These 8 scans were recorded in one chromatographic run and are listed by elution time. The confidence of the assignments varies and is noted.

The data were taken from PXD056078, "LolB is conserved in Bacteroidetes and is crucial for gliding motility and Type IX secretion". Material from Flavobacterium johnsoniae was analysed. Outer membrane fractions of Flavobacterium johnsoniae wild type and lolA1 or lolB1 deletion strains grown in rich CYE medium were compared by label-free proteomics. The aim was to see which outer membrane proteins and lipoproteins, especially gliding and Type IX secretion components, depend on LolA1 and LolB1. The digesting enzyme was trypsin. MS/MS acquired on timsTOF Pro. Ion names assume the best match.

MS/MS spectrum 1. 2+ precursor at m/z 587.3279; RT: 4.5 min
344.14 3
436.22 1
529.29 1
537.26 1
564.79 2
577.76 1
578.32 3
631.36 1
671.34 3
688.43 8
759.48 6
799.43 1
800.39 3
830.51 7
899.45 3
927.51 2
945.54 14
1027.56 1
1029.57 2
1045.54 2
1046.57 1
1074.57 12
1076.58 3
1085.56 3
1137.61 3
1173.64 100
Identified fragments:
y5	688.43
y6 +A	759.48
y7 +A	830.51
y8 +D	945.54
y9 +E	1074.57
b3 +VED	344.14
b6 +AAK[Carbamidomethyl]	671.34
b7 +E	800.39
b8 +V	899.45
b9 +K	1027.56
y9-NH3++	529.29
parent-H2O++	578.32
parent	1173.64
Peptide call: VEDAAK[Carbamidomethyl]EVKK
Match confidence: more likely than not

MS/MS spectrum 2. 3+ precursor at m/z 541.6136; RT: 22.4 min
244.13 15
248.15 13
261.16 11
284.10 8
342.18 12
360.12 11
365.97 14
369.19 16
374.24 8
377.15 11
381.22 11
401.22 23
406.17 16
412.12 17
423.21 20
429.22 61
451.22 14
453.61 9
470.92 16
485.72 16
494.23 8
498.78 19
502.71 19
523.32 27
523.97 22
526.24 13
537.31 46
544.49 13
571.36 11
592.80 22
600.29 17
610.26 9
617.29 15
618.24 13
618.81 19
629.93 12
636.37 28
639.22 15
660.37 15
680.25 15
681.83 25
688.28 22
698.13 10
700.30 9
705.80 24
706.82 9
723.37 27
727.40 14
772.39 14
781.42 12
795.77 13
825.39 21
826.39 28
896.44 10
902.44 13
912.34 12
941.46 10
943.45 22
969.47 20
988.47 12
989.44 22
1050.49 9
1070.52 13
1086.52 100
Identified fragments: no ion series assigned
Peptide call: none found

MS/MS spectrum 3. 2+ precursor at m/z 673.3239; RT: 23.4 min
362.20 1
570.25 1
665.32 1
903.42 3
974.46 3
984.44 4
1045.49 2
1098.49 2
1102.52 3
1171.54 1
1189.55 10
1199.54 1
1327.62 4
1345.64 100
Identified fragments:
y3 +NTK	362.20
y5 +AD[Cation:Na]	570.25
y8 +GYI	903.42
y9 +A	974.46
y10 +A	1045.49
y11 +G	1102.52
y12 +S	1189.55
b11	984.44
b12 +N	1098.49
b13 +T	1199.54
y6-H2O	665.32
y12-H2O	1171.54
parent	1345.64
Peptide call: GVSGAAGYIADNTK and a sodium ion in place of a proton (+21.982 Da), position not fixed by the fragments
Match confidence: highly likely
Protein match: Susd and RagB outer membrane lipoprotein (SAMN05444388_10227, A0A1M5IBB6)

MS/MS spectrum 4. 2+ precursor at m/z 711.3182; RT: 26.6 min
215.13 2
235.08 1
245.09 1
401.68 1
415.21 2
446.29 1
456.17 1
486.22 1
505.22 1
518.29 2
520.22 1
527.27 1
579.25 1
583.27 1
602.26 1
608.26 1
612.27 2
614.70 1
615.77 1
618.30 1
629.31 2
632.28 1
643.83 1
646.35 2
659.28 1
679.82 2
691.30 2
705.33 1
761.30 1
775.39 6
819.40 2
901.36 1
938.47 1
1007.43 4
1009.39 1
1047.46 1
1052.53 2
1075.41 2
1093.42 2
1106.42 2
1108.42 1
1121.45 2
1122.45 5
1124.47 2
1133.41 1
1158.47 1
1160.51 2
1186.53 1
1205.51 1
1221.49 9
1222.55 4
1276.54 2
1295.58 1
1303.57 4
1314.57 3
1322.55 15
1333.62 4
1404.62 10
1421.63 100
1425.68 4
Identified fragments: no ion series assigned
Peptide call: no peptide assigned

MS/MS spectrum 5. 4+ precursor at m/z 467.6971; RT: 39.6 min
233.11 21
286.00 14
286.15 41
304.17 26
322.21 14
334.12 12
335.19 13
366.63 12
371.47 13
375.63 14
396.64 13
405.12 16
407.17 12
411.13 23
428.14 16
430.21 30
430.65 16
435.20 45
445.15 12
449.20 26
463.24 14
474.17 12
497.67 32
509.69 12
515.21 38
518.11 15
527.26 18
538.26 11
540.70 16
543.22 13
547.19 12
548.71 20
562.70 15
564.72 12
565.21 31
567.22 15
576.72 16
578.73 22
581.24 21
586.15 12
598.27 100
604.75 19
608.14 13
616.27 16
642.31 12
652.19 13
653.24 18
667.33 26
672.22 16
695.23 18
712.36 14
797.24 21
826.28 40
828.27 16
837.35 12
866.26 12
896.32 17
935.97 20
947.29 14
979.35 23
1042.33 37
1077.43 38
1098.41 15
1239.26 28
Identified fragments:
y2 +ER	304.17
y3 +M	435.20
y4 +Y	598.27
b4	565.21
b6 +NM[Oxidation]	826.28
y2-H2O	286.15
y4-NH3	581.24
b4-H2O	547.19
Peptide call: KWDPNM[Oxidation]APYIYMER plus a calcium ion in place of two protons (+37.947 Da), site not determined
Match confidence: less likely
Competing matches: KW[Oxidation]DPNMAPYIYMER plus a calcium ion in place of two protons (+37.947 Da), site not determined (less likely)
The peaks do not settle the modification site.

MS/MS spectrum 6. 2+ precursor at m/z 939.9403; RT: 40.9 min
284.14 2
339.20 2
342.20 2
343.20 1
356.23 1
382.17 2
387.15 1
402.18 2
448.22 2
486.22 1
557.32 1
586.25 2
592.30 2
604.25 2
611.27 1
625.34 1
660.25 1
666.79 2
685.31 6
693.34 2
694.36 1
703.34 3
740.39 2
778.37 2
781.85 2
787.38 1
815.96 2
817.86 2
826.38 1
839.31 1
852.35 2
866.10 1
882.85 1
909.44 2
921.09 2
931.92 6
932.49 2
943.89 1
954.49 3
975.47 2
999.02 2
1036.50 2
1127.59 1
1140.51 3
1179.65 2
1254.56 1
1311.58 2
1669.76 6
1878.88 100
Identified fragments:
y8	778.37
y11 +SQF	1140.51
y12 +N	1254.56
y13 +G	1311.58
b3 +PIQ	339.20
b6 +QTG	625.34
y16-NH3++	826.38
parent	1878.88
Peptide call: PIQQTGNSQFTGDDTAAK
Match confidence: highly likely
Molecular formula: C78H123N23O31
Precursor error: -5.0 ppm
Protein match: Starch-binding associating with outer membrane (SAMN05444388_102377, A0A1M5J402)
Residues whose order the peaks leave open: P1-Q3, Q4-T5, S8-F10, T11-K18

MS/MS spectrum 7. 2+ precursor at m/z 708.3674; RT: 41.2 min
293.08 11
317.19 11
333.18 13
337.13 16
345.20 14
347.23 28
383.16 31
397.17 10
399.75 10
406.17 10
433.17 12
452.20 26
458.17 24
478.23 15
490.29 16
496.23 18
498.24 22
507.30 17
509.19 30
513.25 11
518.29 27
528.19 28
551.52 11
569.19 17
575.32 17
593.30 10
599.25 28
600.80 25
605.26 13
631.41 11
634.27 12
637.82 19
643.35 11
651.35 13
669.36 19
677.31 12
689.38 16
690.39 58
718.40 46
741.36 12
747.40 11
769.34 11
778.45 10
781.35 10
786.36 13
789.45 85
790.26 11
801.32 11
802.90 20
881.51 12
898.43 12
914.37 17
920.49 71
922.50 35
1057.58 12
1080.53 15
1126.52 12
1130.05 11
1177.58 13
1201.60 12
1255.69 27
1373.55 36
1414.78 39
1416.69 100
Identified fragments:
y3 +SIK	347.23
y5 +GN	518.29
y7 +SL	718.40
y8 +A	789.45
y9 +M	920.49
b4	383.16
b5 +L	496.23
b9	898.43
b5-H2O	478.23
internal D[Dehydrated]GEL	397.17
Peptide call: VD[Dehydrated]GELMASLGNSIK
Match confidence: less likely
Competing matches: VDGE[Dehydrated]LMASLGNSIK (less likely)
The peaks do not settle the modification site.

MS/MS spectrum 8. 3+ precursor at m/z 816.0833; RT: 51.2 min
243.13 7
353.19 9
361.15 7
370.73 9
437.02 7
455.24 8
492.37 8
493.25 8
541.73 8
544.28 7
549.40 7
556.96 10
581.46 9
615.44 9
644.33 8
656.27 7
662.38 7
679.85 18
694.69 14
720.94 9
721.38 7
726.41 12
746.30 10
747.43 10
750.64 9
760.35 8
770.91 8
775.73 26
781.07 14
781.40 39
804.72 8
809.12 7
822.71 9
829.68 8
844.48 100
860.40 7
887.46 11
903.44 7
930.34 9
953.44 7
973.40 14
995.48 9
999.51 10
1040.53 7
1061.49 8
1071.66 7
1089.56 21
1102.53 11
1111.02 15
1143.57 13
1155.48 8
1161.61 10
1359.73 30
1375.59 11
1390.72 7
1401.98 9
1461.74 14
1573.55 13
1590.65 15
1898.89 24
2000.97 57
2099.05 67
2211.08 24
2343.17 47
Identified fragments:
y7	747.43
y8 +P	844.48
y10 +NM	1089.56
y14	1461.74
b7	726.41
b19	2000.97
y11-NH3	1143.57
internal C[Carbamidomethyl]VT	361.15
Peptide call: LIDN[Deamidated]GVLC[Carbamidomethyl]VTEAANMPSTLDAIK
Match confidence: more likely than not